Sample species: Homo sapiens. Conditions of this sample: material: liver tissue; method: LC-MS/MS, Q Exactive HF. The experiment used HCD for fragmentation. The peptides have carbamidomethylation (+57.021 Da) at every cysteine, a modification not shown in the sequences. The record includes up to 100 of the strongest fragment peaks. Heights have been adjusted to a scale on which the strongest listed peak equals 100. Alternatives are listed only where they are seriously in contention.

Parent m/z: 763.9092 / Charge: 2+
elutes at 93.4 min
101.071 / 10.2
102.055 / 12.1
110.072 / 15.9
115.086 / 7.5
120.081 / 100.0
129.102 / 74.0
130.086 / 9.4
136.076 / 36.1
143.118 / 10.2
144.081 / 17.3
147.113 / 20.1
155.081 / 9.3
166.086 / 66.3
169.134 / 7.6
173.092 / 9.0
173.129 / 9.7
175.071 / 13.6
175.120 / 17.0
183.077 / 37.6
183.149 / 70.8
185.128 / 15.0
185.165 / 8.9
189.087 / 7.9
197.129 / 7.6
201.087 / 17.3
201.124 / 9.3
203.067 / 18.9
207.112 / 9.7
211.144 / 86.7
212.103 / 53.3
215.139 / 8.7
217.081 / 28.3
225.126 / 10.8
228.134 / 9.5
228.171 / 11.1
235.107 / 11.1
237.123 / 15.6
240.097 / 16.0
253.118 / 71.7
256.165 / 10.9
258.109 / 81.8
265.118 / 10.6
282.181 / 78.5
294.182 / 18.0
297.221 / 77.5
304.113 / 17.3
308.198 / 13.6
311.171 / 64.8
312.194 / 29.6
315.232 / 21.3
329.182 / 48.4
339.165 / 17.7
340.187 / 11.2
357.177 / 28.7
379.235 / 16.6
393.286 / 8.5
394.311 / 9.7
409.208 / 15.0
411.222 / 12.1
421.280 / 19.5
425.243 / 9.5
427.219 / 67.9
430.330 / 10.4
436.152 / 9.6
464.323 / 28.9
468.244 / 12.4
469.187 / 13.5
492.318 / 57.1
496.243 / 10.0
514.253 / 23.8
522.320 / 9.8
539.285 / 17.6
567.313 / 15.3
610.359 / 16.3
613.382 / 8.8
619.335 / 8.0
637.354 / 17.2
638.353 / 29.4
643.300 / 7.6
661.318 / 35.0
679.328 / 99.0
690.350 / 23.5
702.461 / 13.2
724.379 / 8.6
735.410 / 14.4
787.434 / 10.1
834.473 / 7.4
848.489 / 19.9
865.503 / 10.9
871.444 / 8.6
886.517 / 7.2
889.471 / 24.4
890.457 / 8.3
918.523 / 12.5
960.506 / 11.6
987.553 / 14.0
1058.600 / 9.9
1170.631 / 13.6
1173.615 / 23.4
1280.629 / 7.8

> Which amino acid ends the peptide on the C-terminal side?
Phenylalanine, written F.

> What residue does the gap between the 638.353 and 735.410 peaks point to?
It works out to 97.057, which fits proline (P) (residue mass 97.053).

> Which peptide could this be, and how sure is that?
EAGVPLAPLPLTDSF, secure, 99%

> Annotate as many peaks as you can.
166.086,y1
253.118,y2
469.187,y4
679.328,y6
889.471,y8
960.506,y9
1170.631,y11
201.087,b2
258.109,b3
357.177,b4
567.313,b6
638.353,b7
735.410,b8
848.489,b9
235.107,y2-H2O
661.318,y6-H2O
183.077,b2-H2O
240.097,b3-H2O
339.165,b4-H2O
102.055,a1
173.092,a2
329.182,a4
610.359,a7
228.134,internal-AGV
282.181,internal-PLA
294.182,internal-PLT-H2O
304.113,internal-TDS
308.198,internal-PLP
312.194,internal-PLT
379.235,internal-PLAP
421.280,internal-PLPL
427.219,internal-PLTD
492.318,internal-PLAPL
514.253,internal-PLTDS
637.354,internal-PLPLTD
120.081,Imm-F